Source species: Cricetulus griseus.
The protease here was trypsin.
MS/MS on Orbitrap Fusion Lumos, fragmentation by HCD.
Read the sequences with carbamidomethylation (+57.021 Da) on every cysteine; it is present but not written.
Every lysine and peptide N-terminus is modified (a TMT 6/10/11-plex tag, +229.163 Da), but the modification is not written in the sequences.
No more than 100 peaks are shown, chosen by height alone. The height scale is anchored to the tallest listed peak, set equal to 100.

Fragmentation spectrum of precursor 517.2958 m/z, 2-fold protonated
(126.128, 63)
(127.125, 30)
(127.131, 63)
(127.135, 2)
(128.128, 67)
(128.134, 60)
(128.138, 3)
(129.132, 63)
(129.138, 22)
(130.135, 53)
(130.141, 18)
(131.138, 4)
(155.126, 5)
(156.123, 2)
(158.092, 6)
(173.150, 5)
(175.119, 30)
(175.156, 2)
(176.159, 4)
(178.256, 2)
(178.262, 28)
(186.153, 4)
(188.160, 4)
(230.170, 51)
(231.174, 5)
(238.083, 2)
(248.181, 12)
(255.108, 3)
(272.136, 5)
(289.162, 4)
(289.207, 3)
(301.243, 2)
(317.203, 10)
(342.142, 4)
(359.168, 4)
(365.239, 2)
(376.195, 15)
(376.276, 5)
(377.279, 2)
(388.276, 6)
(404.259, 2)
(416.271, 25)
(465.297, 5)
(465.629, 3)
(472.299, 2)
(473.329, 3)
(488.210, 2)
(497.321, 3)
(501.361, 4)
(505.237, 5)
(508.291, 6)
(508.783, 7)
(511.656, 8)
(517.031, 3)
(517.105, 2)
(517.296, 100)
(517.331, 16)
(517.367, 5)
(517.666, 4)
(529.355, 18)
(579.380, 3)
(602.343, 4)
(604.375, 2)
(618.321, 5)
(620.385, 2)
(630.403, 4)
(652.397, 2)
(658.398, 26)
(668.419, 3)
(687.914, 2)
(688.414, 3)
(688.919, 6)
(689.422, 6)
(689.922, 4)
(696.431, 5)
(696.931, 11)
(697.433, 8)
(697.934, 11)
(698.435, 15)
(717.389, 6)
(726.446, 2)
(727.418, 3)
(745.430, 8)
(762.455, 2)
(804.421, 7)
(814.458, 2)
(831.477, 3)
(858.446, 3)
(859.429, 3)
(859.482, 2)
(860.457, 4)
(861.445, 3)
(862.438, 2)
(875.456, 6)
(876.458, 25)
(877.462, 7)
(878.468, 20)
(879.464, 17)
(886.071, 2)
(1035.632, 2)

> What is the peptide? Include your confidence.
1. SVIESNR [secure]

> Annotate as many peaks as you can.
175.119 = y1; 289.162 = y2; 376.195 = y3; 505.237 = y4; 618.321 = y5; 717.389 = y6; 317.203 = b1; 416.271 = b2; 529.355 = b3; 658.398 = b4; 745.430 = b5; 158.092 = y1-17; 272.136 = y2-17; 359.168 = y3-17; 488.210 = y4-17; 727.418 = b5-18; 289.207 = a1; 388.276 = a2; 501.361 = a3; 630.403 = a4; 508.291 = precursor-18^2; 508.783 = precursor-17^2; 517.296 = precursor^2; 230.170 = whole tag; 126.128 = tag reporter; 127.125 = tag reporter; 127.131 = tag reporter; 127.135 = tag reporter; 128.128 = tag reporter; 128.134 = tag reporter; 128.138 = tag reporter; 129.132 = tag reporter; 129.138 = tag reporter; 130.135 = tag reporter; 130.141 = tag reporter; 131.138 = tag reporter; 231.174 = whole tag+i

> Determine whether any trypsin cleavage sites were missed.
No.

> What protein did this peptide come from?
Unconventional myosin-IXa (Myo9a, A0A8C2LQY3), residues 1212 to 1218; it is shared, with other genes numbering 1.

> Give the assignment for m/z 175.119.
At m/z 175.119 the ion is y1, which denotes the last residue (R), charge 1+.

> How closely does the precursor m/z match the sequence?
With a calculated m/z of 517.2956, the error comes to +0.4 ppm.